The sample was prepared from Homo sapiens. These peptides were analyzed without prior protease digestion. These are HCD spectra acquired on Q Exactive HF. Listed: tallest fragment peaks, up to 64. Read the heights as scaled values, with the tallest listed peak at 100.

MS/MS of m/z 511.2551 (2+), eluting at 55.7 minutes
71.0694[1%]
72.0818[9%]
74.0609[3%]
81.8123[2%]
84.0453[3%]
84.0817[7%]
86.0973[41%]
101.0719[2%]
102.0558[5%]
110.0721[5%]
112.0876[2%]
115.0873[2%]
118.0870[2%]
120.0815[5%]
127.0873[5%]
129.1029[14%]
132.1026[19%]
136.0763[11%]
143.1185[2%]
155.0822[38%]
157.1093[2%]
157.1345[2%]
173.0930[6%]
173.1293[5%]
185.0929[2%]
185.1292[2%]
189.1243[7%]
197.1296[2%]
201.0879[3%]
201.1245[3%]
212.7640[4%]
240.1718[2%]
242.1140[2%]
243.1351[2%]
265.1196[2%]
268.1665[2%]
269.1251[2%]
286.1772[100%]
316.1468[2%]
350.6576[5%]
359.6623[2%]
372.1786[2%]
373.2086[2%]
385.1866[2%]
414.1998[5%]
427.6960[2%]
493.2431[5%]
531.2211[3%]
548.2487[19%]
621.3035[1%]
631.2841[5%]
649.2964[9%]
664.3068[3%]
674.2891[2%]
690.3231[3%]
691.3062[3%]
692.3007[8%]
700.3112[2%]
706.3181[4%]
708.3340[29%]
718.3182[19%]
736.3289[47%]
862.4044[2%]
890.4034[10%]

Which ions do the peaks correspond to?
132.1026 [y1], 189.1243 [y2], 286.1772 [y3], 373.2086 [y4], 548.2487 [b4], 649.2964 [b5], 736.3289 [b6], 890.4034 [b8], 268.1665 [y3-H2O], 269.1251 [b2-NH3], 531.2211 [b4-NH3], 631.2841 [b5-H2O], 316.1468 [b5-H2O 2+], 718.3182 [b6-H2O], 359.6623 [b6-H2O 2+], 621.3035 [a5], 708.3340 [a6], 862.4044 [a8], 127.0873 [int. PG-CO], 155.0822 [int. PG], 185.0929 [int. SP], 242.1140 [int. SPG], 74.0609 [imm T], 84.0453 [imm E-H2O], 86.0973 [imm L/I], 102.0558 [imm E], 112.0876 [imm R-NH3], 120.0815 [imm F]

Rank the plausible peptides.
REFDTSPGL [near certain, 99%]

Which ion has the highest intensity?
The peak at m/z 286.1772 belongs to y3, i.e. the last 3 residues (PGL), charge 1+.

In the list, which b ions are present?
b4, b5, b6 and b8.

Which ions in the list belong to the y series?
y1, y2, y3 and y4.